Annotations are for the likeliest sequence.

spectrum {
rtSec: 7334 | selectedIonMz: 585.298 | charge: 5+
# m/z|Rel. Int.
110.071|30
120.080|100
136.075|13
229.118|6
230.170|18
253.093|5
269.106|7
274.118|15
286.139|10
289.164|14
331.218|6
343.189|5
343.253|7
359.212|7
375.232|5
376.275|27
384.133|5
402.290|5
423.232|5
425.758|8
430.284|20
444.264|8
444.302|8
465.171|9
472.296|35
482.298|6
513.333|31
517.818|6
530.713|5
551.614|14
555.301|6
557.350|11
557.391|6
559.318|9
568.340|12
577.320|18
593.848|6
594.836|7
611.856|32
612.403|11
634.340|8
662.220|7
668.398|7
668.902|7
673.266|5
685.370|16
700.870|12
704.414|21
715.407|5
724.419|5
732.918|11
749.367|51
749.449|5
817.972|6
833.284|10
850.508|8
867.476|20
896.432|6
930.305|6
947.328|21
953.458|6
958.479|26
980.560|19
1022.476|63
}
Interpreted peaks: y1 = 376.275, y2 = 513.333, y3 = 612.403, y4(2+) = 375.232, y5 = 850.508, y5(2+) = 425.758, y6(2+) = 482.298, y7(2+) = 517.818, y8(2+) = 568.340, y9(2+) = 611.856, y10(2+) = 668.398, y11(2+) = 732.918, y13(2+) = 817.972, b2 = 269.106, b3 = 384.133, b5 = 662.220, b7 = 833.284, b8 = 947.328, b9(2+) = 530.713, b8-NH3 = 930.305, internal LDG = 286.139, internal AITH = 423.232, immonium H = 110.071, immonium Y = 136.075, whole tag = 230.170, y10(2+) M+1 = 668.902
Assignment: MHDYDGNNLLDGLELSTAITHVHK[TMT6plex]
Confidence: 99%
Alternative assignments: -
Intensity explained: 35%
Bonds covered: 18 of 23
Neutral mass: 2921.454 Da
Stretches of unproven order: M1-H2, Y4-D5, G6-N7, L10-D11, G12-L13

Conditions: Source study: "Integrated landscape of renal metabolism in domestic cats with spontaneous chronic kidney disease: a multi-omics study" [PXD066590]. The specimen is from Felis catus. Experimental condition: material: kidney medulla. enzyme=trypsin. Instrument of acquisition: Orbitrap Fusion Lumos.